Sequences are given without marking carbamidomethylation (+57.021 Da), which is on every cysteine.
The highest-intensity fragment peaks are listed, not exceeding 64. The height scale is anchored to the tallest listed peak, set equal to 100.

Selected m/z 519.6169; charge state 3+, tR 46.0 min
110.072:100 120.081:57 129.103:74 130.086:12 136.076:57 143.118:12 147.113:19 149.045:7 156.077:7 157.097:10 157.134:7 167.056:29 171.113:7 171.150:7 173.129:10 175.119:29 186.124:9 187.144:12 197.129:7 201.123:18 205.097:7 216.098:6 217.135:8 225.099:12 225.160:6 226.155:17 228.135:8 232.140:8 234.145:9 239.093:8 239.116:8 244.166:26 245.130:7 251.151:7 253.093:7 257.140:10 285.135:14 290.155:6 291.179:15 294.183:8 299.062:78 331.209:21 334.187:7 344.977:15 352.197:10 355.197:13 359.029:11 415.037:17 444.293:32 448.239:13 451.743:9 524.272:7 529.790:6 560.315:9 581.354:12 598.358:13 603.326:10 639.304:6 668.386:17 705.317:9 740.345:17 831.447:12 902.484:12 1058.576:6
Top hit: LTHFGVAYSHLVGR, 99%
Mods: none
Chemical formula: C72H109N21O18
Intensity explained: 59%
Backbone bonds with an ion: 11 of 13
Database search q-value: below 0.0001
From protein: Serine/threonine kinase family protein (MXAN_4371, Q1D479)
Residues: 186-199
Species: Myxococcus xanthus
Residues whose order the peaks leave open: L1-T2, G5-V6
Matched peaks:
110.072,imm H
129.103,internal-GV-CO
136.076,imm Y
120.081,imm F
444.293,y4
175.119,y1
331.209,y3
668.386,y6
291.179,y5²⁺
285.135,internal-HF
448.239,y12³⁺
902.484,y8
143.118,internal-VA-CO
225.099,internal-SH
831.447,y7
187.144,a2
581.354,y5
157.097,internal-GV
352.197,b3
257.140,internal-HF-CO
603.326,y11²⁺
451.743,y8²⁺
232.140,y2
239.116,internal-TH
228.135,internal-GVA
171.113,internal-VA
197.129,b2-H2O
205.097,internal-FG
251.151,internal-HL
334.187,b3-H2O
529.790,y10²⁺
1058.576,y10

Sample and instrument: organism=Myxococcus xanthus DK 1622. The sample: strain: DK1622 derivative. Digested with trypsin. For these measurements the instrument was Q Exactive.